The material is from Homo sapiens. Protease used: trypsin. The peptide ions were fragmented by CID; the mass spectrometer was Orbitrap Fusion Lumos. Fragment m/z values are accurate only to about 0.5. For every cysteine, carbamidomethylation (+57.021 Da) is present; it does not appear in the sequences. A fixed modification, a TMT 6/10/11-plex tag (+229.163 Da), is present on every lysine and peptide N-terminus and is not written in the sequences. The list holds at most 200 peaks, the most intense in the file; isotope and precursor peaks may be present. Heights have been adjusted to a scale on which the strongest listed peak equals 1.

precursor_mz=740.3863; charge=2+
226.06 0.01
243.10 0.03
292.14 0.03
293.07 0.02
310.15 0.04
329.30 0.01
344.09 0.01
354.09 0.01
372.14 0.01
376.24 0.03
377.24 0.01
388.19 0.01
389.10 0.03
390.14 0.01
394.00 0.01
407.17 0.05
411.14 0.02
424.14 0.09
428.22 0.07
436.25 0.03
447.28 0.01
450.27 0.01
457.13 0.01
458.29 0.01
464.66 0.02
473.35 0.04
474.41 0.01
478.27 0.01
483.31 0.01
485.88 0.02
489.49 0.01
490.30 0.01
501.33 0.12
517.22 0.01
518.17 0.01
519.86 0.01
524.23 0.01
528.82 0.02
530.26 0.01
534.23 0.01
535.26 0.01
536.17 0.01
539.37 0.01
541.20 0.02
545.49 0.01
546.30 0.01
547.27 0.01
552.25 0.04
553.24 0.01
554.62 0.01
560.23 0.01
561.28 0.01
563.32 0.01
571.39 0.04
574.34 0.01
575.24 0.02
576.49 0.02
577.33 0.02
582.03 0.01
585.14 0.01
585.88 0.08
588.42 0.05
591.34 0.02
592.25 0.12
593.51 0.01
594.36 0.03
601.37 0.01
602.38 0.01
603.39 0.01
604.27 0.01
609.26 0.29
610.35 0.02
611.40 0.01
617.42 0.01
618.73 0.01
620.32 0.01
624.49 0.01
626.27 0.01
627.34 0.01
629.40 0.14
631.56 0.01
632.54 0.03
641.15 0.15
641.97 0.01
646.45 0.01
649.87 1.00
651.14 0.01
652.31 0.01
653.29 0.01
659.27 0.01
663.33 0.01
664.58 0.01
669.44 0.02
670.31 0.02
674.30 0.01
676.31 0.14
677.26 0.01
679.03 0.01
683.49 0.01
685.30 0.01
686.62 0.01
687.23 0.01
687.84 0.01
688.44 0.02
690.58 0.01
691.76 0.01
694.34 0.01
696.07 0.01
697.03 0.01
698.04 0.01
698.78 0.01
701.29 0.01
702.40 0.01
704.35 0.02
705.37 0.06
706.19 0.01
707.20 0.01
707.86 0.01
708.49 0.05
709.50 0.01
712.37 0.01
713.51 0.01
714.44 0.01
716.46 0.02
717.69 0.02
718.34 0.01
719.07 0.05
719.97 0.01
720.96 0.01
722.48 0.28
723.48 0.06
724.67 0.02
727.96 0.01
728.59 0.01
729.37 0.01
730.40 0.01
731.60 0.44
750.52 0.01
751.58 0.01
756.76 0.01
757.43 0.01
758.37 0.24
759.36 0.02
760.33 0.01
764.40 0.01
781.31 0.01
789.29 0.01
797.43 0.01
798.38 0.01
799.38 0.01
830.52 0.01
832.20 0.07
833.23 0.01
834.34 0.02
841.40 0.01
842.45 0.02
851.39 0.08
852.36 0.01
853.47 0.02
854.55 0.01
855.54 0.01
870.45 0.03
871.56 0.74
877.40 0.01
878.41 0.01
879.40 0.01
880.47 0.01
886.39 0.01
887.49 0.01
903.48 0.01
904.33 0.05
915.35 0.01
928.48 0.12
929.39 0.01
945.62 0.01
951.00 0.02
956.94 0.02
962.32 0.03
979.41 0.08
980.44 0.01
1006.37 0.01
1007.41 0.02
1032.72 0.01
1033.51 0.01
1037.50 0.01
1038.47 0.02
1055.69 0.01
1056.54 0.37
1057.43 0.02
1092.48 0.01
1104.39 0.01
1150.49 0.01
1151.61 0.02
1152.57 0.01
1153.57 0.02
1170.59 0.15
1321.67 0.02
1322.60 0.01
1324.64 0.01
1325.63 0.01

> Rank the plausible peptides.
1) GTIQELGQNQY (confidence 0.99)

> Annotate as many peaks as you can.
292.14 = y2-H2O, 310.15 = y2, 407.17 = y3-NH3, 424.14 = y3, 473.35 = a3, 501.33 = b3, 552.25 = y4, 553.24 = y4 isotope, 592.25 = y5-NH3, 609.26 = y5, 610.35 = y5 isotope, 629.40 = b4, 705.37 = y6-NH3, 706.19 = y6-NH3 isotope, 722.48 = y6, 723.48 = y6 isotope, 731.60 = prec-H2O++, 758.37 = b5, 759.36 = b5 isotope, 851.39 = y7, 852.36 = y7 isotope, 871.56 = b6, 928.48 = b7, 929.39 = b7 isotope, 962.32 = y8-NH3, 979.41 = y8, 980.44 = y8 isotope, 1056.54 = b8, 1057.43 = b8 isotope, 1153.57 = b9-NH3, 1170.59 = b9

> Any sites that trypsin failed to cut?
Zero missed sites.